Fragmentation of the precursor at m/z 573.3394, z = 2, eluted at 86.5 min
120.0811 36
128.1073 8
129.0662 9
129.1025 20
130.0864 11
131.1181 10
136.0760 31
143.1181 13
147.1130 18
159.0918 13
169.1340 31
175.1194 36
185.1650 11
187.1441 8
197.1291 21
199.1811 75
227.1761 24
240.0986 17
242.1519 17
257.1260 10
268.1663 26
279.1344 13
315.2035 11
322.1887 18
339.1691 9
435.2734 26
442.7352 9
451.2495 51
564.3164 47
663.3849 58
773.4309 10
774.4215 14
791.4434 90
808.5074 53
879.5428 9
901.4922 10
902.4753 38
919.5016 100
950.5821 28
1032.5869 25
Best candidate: ILQQVELFR
Estimated confidence: 99%
PTMs: none; Chemical formula: C53H88N14O14; Calculated mass: 1144.6604 Da; Cleavages seen: 8 of 8; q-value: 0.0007
Fragment ions: 175.1194 [y(1)], 322.1887 [y(2)], 435.2734 [y(3)], 564.3164 [y(4)], 663.3849 [y(5)], 791.4434 [y(6)], 919.5016 [y(7)], 1032.5869 [y(8)], 227.1761 [b(2)], 773.4309 [y(6)-H2O], 774.4215 [y(6)-NH3], 901.4922 [y(7)-H2O], 902.4753 [y(7)-NH3], 451.2495 [y(7)-H2O++], 199.1811 [a(2)], 242.1519 [int. LQ], 257.1260 [int. QQ], 120.0811 [Imm-F]

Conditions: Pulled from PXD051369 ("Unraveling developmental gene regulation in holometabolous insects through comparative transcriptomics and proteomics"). Species sampled: Bombyx mori. Sample conditions: material: whole animal; time: pupa, day 3 post-pupation; stage: pupa. Peptides were produced with trypsin as the protease. Setup: Orbitrap Exploris 480, HCD.